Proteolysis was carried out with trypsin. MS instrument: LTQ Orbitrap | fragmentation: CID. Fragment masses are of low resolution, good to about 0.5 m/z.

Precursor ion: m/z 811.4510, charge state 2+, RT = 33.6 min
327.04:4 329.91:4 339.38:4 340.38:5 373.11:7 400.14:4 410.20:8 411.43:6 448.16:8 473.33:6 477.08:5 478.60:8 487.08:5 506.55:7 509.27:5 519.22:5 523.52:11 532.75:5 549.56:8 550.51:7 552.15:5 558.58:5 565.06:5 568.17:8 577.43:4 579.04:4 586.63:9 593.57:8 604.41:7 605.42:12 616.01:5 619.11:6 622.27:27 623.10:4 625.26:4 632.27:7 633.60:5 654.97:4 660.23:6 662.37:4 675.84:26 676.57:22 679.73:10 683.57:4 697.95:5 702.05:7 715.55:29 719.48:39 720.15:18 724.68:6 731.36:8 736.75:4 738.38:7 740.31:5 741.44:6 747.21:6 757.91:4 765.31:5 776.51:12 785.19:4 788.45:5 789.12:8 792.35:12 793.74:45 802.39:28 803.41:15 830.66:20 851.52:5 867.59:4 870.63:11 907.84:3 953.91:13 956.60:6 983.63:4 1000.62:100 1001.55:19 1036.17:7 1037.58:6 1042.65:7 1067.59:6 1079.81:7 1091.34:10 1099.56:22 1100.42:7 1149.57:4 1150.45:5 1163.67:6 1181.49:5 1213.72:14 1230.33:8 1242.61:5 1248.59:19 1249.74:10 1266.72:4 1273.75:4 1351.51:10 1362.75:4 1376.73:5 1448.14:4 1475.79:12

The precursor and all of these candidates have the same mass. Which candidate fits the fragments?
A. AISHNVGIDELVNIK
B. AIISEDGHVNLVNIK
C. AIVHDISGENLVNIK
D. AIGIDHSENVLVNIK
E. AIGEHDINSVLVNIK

Best fit: A
Looking at matched b and y ions, we get 24 for A, 14 for B, 14 for C, 12 for D and 13 for E.

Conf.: very strong
Fragment assignments:
y4: 473.33
y5: 586.63
y6: 715.55
y7: 830.66
y9: 1000.62
y10: 1099.56
y11: 1213.72
y12(2+): 675.84
y13(2+): 719.48
b5: 523.52
b6: 622.27
b8: 792.35
b11: 1149.57
b12: 1248.59
b13: 1362.75
b14: 1475.79
y9-17: 983.63
b6-18: 604.41
b6-17: 605.42
b7-17: 662.37
parent-18(2+): 802.39
b6 13C: 623.10
y9 13C: 1001.55
y10 13C: 1100.42
b12 13C: 1249.74